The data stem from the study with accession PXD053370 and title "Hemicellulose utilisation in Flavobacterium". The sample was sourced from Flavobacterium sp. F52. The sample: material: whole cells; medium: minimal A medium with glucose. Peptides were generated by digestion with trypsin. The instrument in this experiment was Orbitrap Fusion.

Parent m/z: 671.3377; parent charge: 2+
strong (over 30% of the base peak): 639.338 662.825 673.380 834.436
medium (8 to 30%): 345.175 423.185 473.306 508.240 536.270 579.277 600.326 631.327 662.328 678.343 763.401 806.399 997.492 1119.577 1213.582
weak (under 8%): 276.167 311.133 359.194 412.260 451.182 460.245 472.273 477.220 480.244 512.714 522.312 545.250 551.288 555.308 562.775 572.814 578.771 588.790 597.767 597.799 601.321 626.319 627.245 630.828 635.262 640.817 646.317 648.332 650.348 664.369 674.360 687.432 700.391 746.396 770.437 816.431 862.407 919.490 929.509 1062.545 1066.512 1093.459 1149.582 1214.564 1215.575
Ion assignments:
- y3, 423.185
- y4, 536.270
- y6, 763.401
- y7, 834.436
- y8, 997.492
- y10, 1213.582
- b3, 345.175
- b4, 508.240
- b5, 579.277
- b6, 678.343
- b7, 806.399
- b8, 919.490
- b8^2, 460.245
- b9, 1066.512
- y3-64, 359.194
- y4-64, 472.273
- y5-18, 646.317
- y7-64, 770.437
- y7-18, 816.431
- y9-64, 1062.545
- a4, 480.244
- a6, 650.348
- precursor-64^2, 639.338
- precursor-18^2, 662.328
- precursor-17^2, 662.825
- int. SEYA, 451.182
Possible identities: {"KSEYAVQLM(+15.99)EK": 0.99}
Modified residues: oxidation on M9 | Elemental formula: C58H96N14O20S | Theoretical neutral mass: 1340.6646 Da | Measured neutral mass: 1340.661 Da | Order not fixed by the main ion series: S2-E3, E10-K11